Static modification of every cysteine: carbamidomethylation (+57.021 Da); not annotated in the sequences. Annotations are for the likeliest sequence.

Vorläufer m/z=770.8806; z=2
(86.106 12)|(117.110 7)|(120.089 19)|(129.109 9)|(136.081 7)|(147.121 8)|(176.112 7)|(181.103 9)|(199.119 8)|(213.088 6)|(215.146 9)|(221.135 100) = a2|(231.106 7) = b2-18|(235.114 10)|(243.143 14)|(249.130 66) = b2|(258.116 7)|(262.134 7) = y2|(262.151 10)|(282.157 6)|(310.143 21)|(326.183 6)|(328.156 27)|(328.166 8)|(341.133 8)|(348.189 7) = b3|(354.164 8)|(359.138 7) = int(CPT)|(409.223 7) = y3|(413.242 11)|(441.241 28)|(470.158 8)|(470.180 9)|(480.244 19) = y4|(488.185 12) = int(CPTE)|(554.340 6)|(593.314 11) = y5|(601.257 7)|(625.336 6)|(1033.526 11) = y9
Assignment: TFVCPTEIIAFDK 99%
Mods: only the fixed ones
Error: -11.5 ppm
Backbone bonds with an ion: 7 of 12
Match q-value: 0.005
Source protein: Alkyl hydroperoxide reductase C (ahpC, P21762)

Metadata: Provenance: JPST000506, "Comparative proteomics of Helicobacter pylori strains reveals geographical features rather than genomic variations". Recorded for this sample: organism: Helicobacter pylori. The peptides come from proteins digested with trypsin.